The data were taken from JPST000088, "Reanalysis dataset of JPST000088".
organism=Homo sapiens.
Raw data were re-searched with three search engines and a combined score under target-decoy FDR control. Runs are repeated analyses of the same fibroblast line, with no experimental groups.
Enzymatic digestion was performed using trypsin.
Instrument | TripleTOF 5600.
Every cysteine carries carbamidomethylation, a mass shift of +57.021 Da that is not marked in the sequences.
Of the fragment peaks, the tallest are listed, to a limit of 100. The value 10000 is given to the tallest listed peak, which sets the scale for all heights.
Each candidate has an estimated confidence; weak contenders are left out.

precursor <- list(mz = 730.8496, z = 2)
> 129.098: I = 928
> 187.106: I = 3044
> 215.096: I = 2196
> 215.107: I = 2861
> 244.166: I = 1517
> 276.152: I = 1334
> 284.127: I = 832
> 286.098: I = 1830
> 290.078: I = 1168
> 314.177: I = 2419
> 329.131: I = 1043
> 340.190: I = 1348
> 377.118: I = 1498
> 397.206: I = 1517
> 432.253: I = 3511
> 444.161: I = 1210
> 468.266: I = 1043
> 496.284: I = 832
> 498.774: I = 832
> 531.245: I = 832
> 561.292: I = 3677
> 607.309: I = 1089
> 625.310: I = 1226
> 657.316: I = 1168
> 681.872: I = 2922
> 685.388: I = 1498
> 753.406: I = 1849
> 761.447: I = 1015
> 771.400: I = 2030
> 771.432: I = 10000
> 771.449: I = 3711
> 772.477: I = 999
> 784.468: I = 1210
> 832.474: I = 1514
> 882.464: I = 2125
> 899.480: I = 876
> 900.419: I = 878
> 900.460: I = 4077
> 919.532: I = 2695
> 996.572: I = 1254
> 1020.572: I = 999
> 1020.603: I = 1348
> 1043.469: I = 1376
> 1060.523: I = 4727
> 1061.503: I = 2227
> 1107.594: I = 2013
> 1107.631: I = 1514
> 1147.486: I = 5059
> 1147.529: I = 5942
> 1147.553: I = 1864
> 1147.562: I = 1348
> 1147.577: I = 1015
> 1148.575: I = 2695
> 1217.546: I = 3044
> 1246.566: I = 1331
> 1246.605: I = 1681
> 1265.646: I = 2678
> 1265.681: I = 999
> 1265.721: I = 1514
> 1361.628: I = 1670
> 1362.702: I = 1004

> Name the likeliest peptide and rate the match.
VDVSCEPLEGVEK
Conf.: 99%

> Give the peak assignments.
771.432 (y7), 1147.529 (y10), 1060.523 (y9), 900.460 (y8), 561.292 (y5), 432.253 (y4), 187.106 (a2), 215.107 (b2), 314.177 (b3), 882.464 (y8-H2O), 753.406 (y7-H2O), 1246.605 (y11), 1361.628 (y12), 1043.469 (y9-NH3), 340.190 (int(EPL)), 276.152 (y2), 900.419 (b8)

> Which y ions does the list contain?
y2, y4, y5, y7, y8, y9, y10, y11 and y12.